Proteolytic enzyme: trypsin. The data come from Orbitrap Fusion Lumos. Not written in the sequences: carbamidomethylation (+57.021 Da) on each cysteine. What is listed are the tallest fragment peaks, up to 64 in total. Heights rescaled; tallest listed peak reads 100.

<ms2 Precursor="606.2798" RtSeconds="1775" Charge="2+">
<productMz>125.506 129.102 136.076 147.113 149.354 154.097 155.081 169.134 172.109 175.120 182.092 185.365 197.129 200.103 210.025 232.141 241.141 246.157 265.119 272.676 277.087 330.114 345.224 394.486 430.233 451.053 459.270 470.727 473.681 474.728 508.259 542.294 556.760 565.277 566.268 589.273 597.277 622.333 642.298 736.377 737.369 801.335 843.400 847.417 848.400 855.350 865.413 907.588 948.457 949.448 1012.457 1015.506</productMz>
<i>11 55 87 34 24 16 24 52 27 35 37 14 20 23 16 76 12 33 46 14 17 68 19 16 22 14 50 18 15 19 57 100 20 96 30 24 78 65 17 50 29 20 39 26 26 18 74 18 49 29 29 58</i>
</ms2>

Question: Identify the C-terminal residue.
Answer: Arginine (R)

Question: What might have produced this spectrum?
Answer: QAM(ox)ENYNIGR
Probability correct: 99%

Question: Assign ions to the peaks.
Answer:
136.076	imm(Y)
172.109	a2+
175.120	y1+
182.092	b2-H2O+
200.103	b2+
232.141	y2+
277.087	int M(ox)E
330.114	b3-NH3+
345.224	y3+
459.270	y4+
597.277	p-H2O++
622.333	y5+
736.377	y6+
847.417	y7-H2O+
848.400	y7-NH3+
865.413	y7+
948.457	y8-CH4SO+
1012.457	y8+

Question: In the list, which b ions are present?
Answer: b2.

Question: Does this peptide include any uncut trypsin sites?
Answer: No missed cleavages.

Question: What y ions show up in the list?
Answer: y1, y2, y3, y4, y5, y6, y7 and y8.

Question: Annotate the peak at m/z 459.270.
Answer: The peak at m/z 459.270 is the ion y4+, which here means the last 4 residues (NIGR), charge 1+.